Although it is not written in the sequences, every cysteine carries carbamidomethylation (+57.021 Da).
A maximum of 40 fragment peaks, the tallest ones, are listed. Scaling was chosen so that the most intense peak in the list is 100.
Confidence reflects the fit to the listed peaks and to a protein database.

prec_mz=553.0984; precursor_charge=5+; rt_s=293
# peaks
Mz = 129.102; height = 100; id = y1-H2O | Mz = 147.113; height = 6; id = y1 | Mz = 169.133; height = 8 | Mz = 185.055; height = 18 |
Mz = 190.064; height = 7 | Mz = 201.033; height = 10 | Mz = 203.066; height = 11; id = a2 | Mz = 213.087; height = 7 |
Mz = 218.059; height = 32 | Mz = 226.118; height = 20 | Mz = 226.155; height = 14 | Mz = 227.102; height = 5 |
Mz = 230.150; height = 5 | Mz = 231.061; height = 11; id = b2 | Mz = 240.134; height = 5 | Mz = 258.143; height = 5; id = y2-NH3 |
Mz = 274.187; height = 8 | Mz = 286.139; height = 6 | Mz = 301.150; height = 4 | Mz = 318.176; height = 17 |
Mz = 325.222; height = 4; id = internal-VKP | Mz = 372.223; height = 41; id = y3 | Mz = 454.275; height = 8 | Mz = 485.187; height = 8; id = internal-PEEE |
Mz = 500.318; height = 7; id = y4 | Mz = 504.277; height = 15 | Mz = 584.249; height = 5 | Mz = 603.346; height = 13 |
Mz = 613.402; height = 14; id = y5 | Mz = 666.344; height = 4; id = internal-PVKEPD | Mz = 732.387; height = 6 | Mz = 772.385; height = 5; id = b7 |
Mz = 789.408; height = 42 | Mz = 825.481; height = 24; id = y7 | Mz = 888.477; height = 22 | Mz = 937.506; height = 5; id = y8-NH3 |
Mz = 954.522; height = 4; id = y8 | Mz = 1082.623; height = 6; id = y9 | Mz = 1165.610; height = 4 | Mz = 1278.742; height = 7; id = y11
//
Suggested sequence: DDSTKPKPEEEVKPVKEPDIKPQK, probability 90%
Modified residues: none | Theoretical neutral mass: 2760.4545 Da | Intensity explained: 48% | Bonds covered: 10 of 23 | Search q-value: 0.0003

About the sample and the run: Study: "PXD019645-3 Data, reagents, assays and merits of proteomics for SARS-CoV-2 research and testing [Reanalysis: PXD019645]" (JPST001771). Sample conditions: material: cells. The digesting enzyme was trypsin. Spectrometer: Orbitrap Fusion Lumos.